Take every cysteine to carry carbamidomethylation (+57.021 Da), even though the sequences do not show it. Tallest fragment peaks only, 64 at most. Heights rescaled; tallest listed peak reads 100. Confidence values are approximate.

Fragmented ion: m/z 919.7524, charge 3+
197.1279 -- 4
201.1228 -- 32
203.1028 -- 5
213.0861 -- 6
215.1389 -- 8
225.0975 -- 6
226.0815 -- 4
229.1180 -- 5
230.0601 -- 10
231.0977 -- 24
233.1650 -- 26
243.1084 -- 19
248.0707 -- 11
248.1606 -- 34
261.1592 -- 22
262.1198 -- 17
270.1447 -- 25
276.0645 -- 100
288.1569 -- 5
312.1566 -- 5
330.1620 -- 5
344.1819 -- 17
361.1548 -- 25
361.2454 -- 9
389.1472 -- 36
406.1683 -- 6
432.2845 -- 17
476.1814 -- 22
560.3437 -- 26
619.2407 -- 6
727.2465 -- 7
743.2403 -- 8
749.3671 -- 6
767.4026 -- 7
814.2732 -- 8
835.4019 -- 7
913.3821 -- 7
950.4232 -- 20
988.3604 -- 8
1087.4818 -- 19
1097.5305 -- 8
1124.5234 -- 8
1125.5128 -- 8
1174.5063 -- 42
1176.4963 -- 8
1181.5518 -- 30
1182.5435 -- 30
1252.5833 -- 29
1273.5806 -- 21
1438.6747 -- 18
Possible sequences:
- SICDITEIFNQYVSHDCDGAALTK (confident)
Formula: C117H181N31O42S2; Share of listed intensity explained: 39%; Bonds covered: 12 of 23; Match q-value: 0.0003; Source protein: Trichohyalin (TCHH, Q07283); Position in protein: 7-30; Species: Homo sapiens; Residues whose order the peaks leave open: S1-I2, I5-Y12, C17-D18, G19-A20, T23-K24
Labelled peaks:
201.12	b2
248.16	y2
344.18	int. ITE
361.15	b3
361.25	y3
389.15	int. ICD
432.28	y4
476.18	b4
560.34	y6
835.40	y8
950.42	y9
1087.48	y10
1174.51	y11
1273.58	y12

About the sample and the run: Organism of origin: Homo sapiens. Sample details: material: skin, hip. Enzymatic digestion was performed using trypsin. The peptides were measured on LTQ Orbitrap Velos.